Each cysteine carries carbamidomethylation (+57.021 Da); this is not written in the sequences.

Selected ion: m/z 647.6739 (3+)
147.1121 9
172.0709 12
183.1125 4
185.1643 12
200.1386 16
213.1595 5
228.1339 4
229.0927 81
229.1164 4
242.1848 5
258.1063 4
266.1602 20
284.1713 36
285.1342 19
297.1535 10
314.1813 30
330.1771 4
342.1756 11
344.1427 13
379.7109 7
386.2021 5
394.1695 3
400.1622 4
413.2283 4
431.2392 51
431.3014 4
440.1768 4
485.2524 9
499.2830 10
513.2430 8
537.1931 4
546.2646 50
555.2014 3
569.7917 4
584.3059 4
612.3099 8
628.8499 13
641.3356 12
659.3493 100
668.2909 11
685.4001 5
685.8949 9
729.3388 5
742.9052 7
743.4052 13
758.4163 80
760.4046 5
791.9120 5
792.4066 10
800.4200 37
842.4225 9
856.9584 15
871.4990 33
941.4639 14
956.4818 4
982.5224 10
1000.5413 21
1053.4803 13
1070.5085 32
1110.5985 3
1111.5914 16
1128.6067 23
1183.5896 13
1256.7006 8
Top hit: GGNLDDLKQELVIDFHK
ID confidence: secure, 99%
Formula: C86H137N23O28; Calculated mass: 1940.0003 Da; Backbone bonds with an ion: 14 of 16; Measured neutral mass: 1940.000 Da; Order not fixed by the main ion series: G1-N3
Matched peaks: 147.11 y1, 284.17 y2, 431.24 y3, 546.26 y4, 659.35 y5, 330.18 y5++, 758.42 y6, 379.71 y6++, 871.50 y7, 1000.54 y8, 1128.61 y9, 1256.70 y10, 628.85 y10++, 685.40 y11++, 742.91 y12++, 800.42 y13++, 856.96 y14++, 229.09 b3, 342.18 b4, 941.46 b9, 1070.51 b10, 1183.59 b11, 266.16 y2-H2O, 413.23 y3-H2O, 641.34 y5-H2O, 982.52 y8-H2O, 1110.60 y9-H2O, 791.91 y13-NH3++, 440.18 b5-NH3, 555.20 b6-NH3, 668.29 b7-NH3, 1053.48 b10-NH3, 314.18 a4, 172.07 internal GN, 185.16 internal LV-CO, 200.14 internal NL-CO, 213.16 internal LV, 228.13 internal NL, 229.12 internal LD, 242.18 internal LK, 258.11 internal QE, 285.13 internal FH, 344.14 internal LDD, 386.20 internal KQE, 400.16 internal DFH, 499.28 internal LKQE, 513.24 internal IDFH, 743.41 y12++ isotope

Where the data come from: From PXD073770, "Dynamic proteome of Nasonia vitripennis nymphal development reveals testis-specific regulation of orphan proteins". Sample: Nasonia vitripennis. The proteins underwent trypsin digestion. What were the spectra measured on? Q Exactive HF.